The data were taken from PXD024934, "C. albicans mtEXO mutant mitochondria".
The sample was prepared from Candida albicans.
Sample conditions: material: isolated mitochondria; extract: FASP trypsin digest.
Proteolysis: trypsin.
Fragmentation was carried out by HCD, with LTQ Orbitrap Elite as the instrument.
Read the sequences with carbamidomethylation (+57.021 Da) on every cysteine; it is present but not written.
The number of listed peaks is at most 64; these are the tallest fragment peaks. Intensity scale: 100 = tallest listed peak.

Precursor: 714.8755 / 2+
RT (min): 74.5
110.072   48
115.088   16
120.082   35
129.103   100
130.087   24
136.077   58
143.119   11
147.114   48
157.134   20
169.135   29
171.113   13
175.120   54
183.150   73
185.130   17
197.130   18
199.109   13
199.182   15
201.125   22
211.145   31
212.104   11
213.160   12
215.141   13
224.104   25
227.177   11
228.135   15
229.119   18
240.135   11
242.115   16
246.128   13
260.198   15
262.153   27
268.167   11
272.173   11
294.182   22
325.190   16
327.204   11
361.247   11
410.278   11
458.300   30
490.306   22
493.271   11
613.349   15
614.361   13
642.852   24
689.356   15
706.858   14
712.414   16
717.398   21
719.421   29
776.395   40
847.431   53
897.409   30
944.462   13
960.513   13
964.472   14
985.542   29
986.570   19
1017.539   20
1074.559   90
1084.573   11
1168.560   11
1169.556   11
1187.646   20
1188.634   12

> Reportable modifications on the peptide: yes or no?
Modifications to report: none.

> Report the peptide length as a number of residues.
Length: 15 residues.

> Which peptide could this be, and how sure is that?
GSPLGGLASGETNIR
Confidence: very likely

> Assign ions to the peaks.
y1 (175.120), b3-H2O (224.104), internal LGG (228.135), b3 (242.115), internal PLG (268.167), internal PLGG (325.190), y13++ (642.852), y6 (689.356), y7 (776.395), y8 (847.431), y9 (960.513), y10 (1017.539), y11 (1074.559), y12 (1187.646)

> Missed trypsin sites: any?
No missed sites.

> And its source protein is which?
Uncharacterized protein (CAALFM_C111200WA, A0A1D8PF42), residues 2443 to 2457.

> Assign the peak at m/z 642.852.
What appears at m/z 642.852 is y13++, namely the last 13 residues (PLGGLASGETNIR), charge 2+.